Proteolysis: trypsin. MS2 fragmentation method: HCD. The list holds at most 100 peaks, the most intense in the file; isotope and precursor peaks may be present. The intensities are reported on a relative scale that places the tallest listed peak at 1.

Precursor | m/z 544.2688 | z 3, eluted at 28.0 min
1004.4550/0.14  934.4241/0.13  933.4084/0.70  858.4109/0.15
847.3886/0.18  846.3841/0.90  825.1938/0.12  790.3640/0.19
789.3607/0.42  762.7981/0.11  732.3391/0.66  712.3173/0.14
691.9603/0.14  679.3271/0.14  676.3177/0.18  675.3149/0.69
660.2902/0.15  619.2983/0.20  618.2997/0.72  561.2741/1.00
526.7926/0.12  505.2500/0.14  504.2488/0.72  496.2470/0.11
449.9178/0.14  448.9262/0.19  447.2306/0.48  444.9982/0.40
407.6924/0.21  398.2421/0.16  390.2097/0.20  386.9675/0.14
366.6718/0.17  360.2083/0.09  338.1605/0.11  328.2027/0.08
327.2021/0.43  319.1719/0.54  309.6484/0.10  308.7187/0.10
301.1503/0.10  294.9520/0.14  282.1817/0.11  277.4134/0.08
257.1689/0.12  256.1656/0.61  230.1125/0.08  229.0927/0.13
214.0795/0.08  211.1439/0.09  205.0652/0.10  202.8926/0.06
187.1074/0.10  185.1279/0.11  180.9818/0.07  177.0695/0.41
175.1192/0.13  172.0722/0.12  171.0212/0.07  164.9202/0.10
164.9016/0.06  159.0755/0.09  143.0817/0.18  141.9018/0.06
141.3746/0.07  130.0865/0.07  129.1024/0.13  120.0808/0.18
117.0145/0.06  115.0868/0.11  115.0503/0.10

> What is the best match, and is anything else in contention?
{"AALAATGAASGGGGGGGGAGSR": "99%"}

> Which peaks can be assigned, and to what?
175.1192 [y1], 319.1719 [y3], 390.2097 [y4], 447.2306 [y5], 504.2488 [y6], 561.2741 [y7], 618.2997 [y8], 309.6484 [y8^2], 675.3149 [y9], 338.1605 [y9^2], 732.3391 [y10], 366.6718 [y10^2], 789.3607 [y11], 846.3841 [y12], 933.4084 [y13], 1004.4550 [y14], 143.0817 [b2], 256.1656 [b3], 327.2021 [b4], 398.2421 [b5], 115.0868 [a2], 115.0503 [internal GG], 159.0755 [internal TG], 172.0722 [internal GGG], 185.1279 [internal AL], 229.0927 [internal GGGG], 230.1125 [internal ATG], 301.1503 [internal AATG], 257.1689 [b3+i], 328.2027 [b4+i], 505.2500 [y6+i], 619.2983 [y8+i], 676.3177 [y9+i], 790.3640 [y11+i], 847.3886 [y12+i]